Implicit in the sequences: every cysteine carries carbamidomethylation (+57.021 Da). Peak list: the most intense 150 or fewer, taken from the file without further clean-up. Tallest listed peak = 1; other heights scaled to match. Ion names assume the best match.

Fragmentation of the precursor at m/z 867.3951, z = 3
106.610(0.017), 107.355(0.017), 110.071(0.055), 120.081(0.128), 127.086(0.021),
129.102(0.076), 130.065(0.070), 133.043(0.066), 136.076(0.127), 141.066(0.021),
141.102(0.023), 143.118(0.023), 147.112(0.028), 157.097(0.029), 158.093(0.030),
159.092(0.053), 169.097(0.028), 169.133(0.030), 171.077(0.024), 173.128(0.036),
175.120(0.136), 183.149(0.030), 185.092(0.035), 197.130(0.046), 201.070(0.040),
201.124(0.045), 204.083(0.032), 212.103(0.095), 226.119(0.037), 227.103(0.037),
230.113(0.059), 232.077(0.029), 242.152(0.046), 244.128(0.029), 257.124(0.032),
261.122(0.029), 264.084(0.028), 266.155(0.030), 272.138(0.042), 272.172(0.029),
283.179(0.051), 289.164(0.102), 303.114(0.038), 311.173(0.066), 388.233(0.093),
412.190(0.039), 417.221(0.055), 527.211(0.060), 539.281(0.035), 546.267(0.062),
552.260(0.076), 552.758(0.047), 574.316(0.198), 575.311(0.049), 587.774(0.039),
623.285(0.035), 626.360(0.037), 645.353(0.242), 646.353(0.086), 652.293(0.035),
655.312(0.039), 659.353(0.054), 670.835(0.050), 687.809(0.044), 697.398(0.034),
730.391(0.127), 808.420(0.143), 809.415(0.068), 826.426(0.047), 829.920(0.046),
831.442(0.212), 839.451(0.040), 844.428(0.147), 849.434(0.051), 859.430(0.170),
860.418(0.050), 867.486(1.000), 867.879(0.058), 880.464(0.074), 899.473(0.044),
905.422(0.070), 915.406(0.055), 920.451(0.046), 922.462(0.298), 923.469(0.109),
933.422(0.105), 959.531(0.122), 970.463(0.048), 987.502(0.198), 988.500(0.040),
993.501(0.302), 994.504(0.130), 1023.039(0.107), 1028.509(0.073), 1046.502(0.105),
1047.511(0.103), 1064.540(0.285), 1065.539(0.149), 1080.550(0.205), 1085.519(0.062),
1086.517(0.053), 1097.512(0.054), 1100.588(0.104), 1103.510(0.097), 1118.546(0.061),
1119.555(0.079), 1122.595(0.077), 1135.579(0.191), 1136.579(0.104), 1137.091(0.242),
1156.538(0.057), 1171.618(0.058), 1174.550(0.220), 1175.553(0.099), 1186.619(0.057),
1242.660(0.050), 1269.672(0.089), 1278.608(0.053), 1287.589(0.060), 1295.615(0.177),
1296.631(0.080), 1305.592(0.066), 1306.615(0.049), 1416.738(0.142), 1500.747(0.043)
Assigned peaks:
175.120 y1 +R
289.164 y2 +N
388.233 y3 +V
574.316 y4 +W
645.353 y5 +A
808.420 y6 +Y
922.462 y7 +N
993.501 y8 +A
1064.540 y9 +A
1135.579 y10 +A
1295.615 y11 +C
157.097 b2 +VG
244.128 b3 +S
655.312 b7
1103.510 b11
1174.550 b12 +A
1305.592 b13 +M
158.093 y1-NH3
272.138 y2-NH3
1118.546 y10-NH3
226.119 b3-H2O
1156.538 b12-H2O
1287.589 b13-H2O
129.102 a2
242.152 internal-LGA
303.114 internal-CAA
412.190 internal-PEGQ
527.211 internal-PEGQD
136.076 immonium Y
159.092 immonium W
646.353 y5 isotope
923.469 y7 isotope
994.504 y8 isotope
1065.539 y9 isotope
1119.555 y10-NH3 isotope
1136.579 y10 isotope
1175.553 b12 isotope
Likeliest peptide: VGSPEGQDYLGAMCAAANYAWVNR
ID confidence: 0.99
Alternatives: none found
Mods: only the fixed ones
Chemical formula: C112H166N32O36S2
Monoisotopic mass: 2599.1584 Da
Precursor mass error: +2.0 ppm
Backbone bonds with an ion: 16 of 23
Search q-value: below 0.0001
Order not shown by the fragments: V1-G2, P4-Q7, D8-G11
Likely also present: GATVLDADVTEIFFYKPTTQQTR [z=3] - y7 831.442, y8 959.531, y9 1122.595, y10 1269.672, y11 1416.738

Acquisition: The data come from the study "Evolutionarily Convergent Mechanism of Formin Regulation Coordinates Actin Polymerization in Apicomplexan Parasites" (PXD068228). Organism(s): Toxoplasma gondii ME49. The digest was prepared with trypsin. Spectra from Orbitrap Eclipse.